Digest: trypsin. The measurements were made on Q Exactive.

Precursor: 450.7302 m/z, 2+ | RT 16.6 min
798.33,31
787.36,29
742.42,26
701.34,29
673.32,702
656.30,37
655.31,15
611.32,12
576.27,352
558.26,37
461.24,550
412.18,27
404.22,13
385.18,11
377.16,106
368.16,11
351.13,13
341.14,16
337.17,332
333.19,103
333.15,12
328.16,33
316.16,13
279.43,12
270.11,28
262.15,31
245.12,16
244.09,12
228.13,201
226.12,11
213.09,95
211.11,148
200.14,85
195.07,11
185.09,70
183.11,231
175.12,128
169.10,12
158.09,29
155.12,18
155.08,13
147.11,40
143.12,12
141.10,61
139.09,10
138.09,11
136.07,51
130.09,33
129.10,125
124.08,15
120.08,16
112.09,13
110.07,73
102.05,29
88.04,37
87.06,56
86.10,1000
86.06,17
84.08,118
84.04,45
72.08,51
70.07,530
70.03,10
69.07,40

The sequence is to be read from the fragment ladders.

The precursor ion at m/z 450.7302 carries charge 2+, so its neutral mass is 899.446 Da.

y ladder as read from the C-terminus, with water plus a proton (19.018) as the base:
y1 175.12: +156.10 = R
y2 262.15: +87.03 = S
y3 333.19: +71.04 = A
y4 404.22: +71.03 = A
y5 461.24: +57.02 = G
y6 576.27: +115.03 = D
y7 673.32: +97.05 = P
y8 787.36: +114.04 = N
Last y ion to MH+: 113.09 = L/I

Match: INPDGAASR, calculated mass 899.446 Da. These steps cannot tell L from I.

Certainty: 99%
Identified fragments: 70.07 imm P, 86.10 imm L/I, 87.06 imm N, 88.04 imm D, 112.09 imm R-NH3, 158.09 y1-NH3, 175.12 y1, 185.09 internal PD-CO, 200.14 a2, 211.11 b2-NH3, 213.09 internal PD, 228.13 b2, 244.09 internal DGA, 245.12 y2-NH3, 262.15 y2, 270.11 internal PDG, 316.16 y3-NH3, 328.16 y7-H2O++, 333.19 y3, 337.17 y7++, 341.14 internal PDGA, 385.18 y8-H2O++, 404.22 y4, 412.18 internal PDGAA, 461.24 y5, 558.26 y6-H2O, 576.27 y6, 655.31 y7-H2O, 656.30 y7-NH3, 673.32 y7, 787.36 y8